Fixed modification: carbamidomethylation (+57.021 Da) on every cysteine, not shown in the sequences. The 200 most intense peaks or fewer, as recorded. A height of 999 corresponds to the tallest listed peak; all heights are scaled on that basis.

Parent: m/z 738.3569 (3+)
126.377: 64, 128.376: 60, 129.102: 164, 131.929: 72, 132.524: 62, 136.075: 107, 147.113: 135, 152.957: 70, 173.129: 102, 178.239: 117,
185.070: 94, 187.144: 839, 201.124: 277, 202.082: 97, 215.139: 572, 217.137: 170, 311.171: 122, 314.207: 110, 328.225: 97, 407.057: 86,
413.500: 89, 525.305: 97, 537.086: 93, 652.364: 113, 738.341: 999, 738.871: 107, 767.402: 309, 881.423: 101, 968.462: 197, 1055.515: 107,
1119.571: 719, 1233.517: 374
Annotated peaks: 129.102 [y1-H2O], 147.113 [y1], 173.129 [LS-CO internal], 187.144 [a2], 201.124 [LS internal], 202.082 [SN internal], 215.139 [b2], 314.207 [y3-NH3], 328.225 [b3], 525.305 [b5-H2O], 652.364 [y6], 767.402 [y7], 881.423 [y8], 968.462 [y9], 1055.515 [y10]
Peptide matches:
#1 TLLSQLQDDGSSSNDSSFALK 0.90
Molecular formula: C92H149N25O38
Theoretical neutral mass: 2212.0495 Da
Precursor error: -0.3 ppm
Explained intensity: 49%
Cleavages seen: 8 of 20
Neutral mass: 2212.049 Da
Order not fixed by the main ion series: T1-L2, S4-S11, S16-L20

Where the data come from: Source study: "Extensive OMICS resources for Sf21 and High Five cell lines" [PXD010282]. The study's record names Spodoptera frugiperda and Trichoplusia ni. Recorded for this sample: strain: High Five; material: cells; extract: tryptic peptides, high pH reversed-phase prefractionated; method: MaxQuant Andromeda peak list, HCD FTMS. Cleavage enzyme: trypsin. Multiply charged fragments may be listed at their singly charged m/z, since the data were charge-deconvoluted.